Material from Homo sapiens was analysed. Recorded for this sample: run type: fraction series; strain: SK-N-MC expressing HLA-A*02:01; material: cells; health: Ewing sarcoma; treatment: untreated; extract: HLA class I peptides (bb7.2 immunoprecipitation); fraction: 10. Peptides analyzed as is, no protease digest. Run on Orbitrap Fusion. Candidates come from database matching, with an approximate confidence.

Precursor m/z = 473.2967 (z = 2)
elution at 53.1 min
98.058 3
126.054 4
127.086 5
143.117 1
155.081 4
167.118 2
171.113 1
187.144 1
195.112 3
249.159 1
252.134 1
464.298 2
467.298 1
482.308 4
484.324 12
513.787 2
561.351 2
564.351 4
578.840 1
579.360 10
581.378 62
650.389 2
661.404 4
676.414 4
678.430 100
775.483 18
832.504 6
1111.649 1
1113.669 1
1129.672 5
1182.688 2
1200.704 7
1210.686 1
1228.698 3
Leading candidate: LGPPPPLRV
Match confidence: firm
Molecular formula: C45H76N12O10
Protein match: Splicing factor 3B subunit 2 (SF3B2, Q13435)
Residues: 127-135
Order not fixed by the main ion series: P6-V9
Peak labels: 484.324 -> y4, 581.378 -> y5 +P, 678.430 -> y6 +P, 775.483 -> y7 +P, 832.504 -> y8 +G, 171.113 -> b2 +LG, 467.298 -> y4-NH3, 564.351 -> y5-NH3, 661.404 -> y6-NH3, 143.117 -> a2, 127.086 -> GP-CO internal, 155.081 -> GP internal, 167.118 -> PP-CO internal, 195.112 -> PP internal, 252.134 -> GPP internal, 464.298 -> PPLR internal, 561.351 -> PPPLR internal